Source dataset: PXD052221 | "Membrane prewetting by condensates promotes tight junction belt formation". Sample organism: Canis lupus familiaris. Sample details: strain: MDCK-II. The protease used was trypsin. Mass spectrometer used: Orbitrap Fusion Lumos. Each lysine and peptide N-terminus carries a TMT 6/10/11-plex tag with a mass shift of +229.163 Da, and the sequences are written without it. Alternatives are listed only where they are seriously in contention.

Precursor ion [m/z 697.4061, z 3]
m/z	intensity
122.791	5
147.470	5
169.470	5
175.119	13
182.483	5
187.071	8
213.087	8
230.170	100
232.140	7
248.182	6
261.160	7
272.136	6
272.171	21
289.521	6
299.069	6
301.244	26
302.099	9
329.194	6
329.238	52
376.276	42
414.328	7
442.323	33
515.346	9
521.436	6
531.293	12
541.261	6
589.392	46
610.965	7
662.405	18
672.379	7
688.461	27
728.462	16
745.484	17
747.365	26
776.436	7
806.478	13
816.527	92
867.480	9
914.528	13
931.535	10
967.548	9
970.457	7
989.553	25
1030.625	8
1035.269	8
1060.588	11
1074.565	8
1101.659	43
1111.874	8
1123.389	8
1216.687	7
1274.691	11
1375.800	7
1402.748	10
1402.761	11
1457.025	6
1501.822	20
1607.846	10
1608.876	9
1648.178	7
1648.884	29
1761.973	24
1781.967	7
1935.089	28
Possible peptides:
#1 VIFVGEDAVDAGGVRK - firm, 99%
Modifications: only the fixed ones
Precursor error: +1.3 ppm
Share of listed intensity explained: 66%
Backbone bonds with an ion: 11 of 15
Protein: Probable E3 ubiquitin-protein ligase HERC4 (HERC4, A0A8P0T0F6)
Position in protein: 770-785
Species: Canis lupus
Observed mass: 2089.196 Da
Residues the ladder does not order: V9-D10, A11-G12, G13-R15
Explained peaks: whole tag (230.17), y6 (816.53), b1 (329.24), b3 (589.39), y9 (1101.66), y1 (376.28), b2 (442.32), y14 (1648.88), b4 (688.46), a1 (301.24), b7 (989.55), y15 (1761.97), y13 (1501.82), b5 (745.48), y5-NH3 (728.46), y7-NH3 (914.53), b10 (1274.69), b8 (1060.59), b12 (1402.75), GED internal (302.10), y2-NH3 (515.35), GE internal (187.07), y8 (1030.63), a2 (414.33), y10 (1216.69), IF internal (261.16)